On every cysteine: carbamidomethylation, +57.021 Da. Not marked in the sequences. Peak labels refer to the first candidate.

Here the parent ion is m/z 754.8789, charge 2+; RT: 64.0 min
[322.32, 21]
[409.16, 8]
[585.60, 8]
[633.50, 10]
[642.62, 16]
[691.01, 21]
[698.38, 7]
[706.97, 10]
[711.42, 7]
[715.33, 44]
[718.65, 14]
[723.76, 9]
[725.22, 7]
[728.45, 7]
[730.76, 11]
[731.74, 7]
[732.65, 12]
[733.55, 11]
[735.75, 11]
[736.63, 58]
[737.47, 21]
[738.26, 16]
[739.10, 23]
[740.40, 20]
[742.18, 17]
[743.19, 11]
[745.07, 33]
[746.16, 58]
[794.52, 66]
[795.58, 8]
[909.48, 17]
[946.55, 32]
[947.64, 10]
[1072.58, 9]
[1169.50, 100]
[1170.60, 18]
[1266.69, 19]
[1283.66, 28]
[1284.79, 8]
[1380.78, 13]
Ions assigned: 409.16 y3 +FSR; 794.52 y7; 909.48 y8 +D; 1072.58 y9 +Y; 1169.50 y10 +P; 585.60 y10^2+; 1283.66 y11 +N; 642.62 y11^2+; 1380.78 y12 +P; 691.01 y12^2+; 715.33 b6; 1266.69 y11-NH3; 633.50 y11-H2O^2+; 322.32 b3-H2O; 698.38 b6-NH3; 746.16 prec-H2O^2+; 795.58 y7 13C; 1170.60 y10 13C; 1284.79 y11 13C
Ranking:
1. KPNPYDSANIFSR | high
Elemental formula: C67H101N19O21; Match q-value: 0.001; Protein match: Metal resistance protein YCF1 (YCF1, P39109); Residues: 208-220; Stretches of unproven order: S7-I10, F11-R13

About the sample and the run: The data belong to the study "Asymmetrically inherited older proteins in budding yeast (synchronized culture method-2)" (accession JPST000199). The sample was taken from Saccharomyces cerevisiae. The study seeks yeast proteins whose older copies are preferentially retained by mother cells at division, which may contribute to replicative aging. Virgin G1 cells were grown through one synchronized cycle while newly synthesized proteins were labelled with stable-isotope amino acids; mother and daughter cells were then separated and their proteomes analysed in three datasets, each fractionated. enzyme=trypsin. Acquisition was done on LTQ Orbitrap. The fragment scans are low resolution (about ±0.5 m/z).